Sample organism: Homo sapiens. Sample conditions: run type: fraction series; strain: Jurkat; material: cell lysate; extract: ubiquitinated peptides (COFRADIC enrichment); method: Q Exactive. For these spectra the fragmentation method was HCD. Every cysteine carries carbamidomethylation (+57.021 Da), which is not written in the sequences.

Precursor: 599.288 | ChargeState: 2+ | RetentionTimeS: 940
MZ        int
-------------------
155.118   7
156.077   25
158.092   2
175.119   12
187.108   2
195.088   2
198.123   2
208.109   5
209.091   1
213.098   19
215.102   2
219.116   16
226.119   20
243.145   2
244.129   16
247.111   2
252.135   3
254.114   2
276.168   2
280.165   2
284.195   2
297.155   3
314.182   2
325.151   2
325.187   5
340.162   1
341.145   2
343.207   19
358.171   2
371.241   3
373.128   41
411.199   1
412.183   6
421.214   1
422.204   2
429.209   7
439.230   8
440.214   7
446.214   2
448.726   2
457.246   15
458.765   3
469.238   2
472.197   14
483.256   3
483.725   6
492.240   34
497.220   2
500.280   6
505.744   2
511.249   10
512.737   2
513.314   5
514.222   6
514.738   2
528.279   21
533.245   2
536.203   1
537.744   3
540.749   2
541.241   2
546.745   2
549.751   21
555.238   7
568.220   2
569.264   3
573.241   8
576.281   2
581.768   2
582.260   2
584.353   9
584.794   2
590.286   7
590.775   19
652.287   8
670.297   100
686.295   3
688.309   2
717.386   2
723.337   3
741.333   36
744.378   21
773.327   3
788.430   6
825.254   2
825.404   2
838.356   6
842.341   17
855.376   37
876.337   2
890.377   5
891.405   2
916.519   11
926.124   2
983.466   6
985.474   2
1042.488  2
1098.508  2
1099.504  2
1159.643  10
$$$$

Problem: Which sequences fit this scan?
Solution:
- VDKNAPTVCGH - high

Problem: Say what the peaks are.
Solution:
156.08  y1
187.11  a2
195.09  y2-H2O
213.10  y2
215.10  b2
243.15  internal-KN
244.13  internal-DK
314.18  internal-KNA
325.19  b3-H2O
358.17  internal-DKN
373.13  y3
429.21  internal-DKNA
439.23  b4-H2O
440.21  b4-NH3
457.25  b4
472.20  y4
483.73  y9-NH3(2+)
492.24  y9(2+)
500.28  a5
511.25  b5-NH3
528.28  b5
540.75  y10-H2O(2+)
541.24  y10-NH3(2+)
549.75  y10(2+)
555.24  y5-H2O
573.24  y5
590.29  precursor-H2O(2+)
590.78  precursor-NH3(2+)
652.29  y6-H2O
670.30  y6
741.33  y7
838.36  y8-NH3
855.38  y8
983.47  y9
985.47  b9
1042.49  b10
1098.51  y10
1099.50  y10 isotope

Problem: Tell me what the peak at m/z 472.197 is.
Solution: m/z 472.197, ion y4, the last 4 residues (VCGH), charge 1+.

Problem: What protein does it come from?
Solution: Coronin-1A (CORO1A, P31146), residues 70 to 80.

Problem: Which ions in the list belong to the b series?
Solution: b2, b4, b5, b9 and b10.